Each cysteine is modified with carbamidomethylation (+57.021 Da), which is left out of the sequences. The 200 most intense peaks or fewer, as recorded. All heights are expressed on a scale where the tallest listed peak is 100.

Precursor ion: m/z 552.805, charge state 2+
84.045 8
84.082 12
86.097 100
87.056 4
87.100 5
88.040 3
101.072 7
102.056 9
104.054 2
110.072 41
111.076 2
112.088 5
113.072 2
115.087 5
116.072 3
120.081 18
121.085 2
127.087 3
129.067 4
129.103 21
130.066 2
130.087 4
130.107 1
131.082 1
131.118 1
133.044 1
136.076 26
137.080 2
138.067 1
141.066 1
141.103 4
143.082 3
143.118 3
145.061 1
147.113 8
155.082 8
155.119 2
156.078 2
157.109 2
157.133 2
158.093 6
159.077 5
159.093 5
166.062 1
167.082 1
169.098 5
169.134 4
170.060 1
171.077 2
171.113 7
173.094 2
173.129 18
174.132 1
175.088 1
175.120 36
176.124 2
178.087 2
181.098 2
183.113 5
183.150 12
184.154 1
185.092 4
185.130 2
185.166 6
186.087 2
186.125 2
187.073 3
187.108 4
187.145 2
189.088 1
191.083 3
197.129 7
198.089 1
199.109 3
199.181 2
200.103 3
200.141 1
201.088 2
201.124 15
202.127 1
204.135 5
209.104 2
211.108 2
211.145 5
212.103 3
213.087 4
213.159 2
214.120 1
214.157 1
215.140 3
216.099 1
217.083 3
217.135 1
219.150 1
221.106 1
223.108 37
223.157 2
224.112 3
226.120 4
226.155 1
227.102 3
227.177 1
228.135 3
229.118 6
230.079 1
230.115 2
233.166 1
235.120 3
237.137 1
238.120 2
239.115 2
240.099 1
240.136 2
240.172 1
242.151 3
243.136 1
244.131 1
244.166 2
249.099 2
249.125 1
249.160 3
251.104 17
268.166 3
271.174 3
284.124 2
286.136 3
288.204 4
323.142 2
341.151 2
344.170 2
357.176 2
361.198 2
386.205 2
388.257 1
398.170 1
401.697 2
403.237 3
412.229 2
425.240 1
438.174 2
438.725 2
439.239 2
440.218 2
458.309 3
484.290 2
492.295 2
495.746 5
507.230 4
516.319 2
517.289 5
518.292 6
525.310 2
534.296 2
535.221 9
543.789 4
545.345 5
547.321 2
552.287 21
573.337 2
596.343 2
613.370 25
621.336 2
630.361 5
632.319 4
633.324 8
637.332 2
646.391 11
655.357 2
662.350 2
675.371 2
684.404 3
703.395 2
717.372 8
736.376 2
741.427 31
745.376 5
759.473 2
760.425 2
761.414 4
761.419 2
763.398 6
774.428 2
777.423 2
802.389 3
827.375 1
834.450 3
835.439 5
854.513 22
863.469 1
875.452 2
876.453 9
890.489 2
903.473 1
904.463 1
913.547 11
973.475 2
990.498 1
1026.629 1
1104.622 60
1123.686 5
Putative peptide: SYLGAPLIDR (99%)
Modified residues: none
Share of listed intensity explained: 32%
Protein: GAF domain protein (SRIMR7_05640, A0ABY3YV30)
Organism: Streptomyces rimosus
Stretches of unproven order: S1-Y2, L7-D9
Identified fragments:
86.097: imm L/I
87.100: imm L/I iso1
88.040: imm D
112.088: imm R-NH3
136.076: imm Y
137.080: imm Y iso1
157.109: y1-H2O
158.093: y1-NH3
175.120: y1
176.124: y1 iso1
223.108: a2
224.112: a2 iso1
226.120: int(GAP)
242.151: int(LGA)
251.104: b2
386.205: y3-NH3
516.319: y4
596.343: y5-NH3
613.370: y5
684.404: y6
741.427: y7
854.513: y8

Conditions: Sample from Streptomyces rimosus subsp. rimosus. The sample: material: cells. Cleaved with trypsin. MS instrument: Q Exactive HF. Processing: isotope clusters collapsed and converted to charge 1; other peaks left as measured.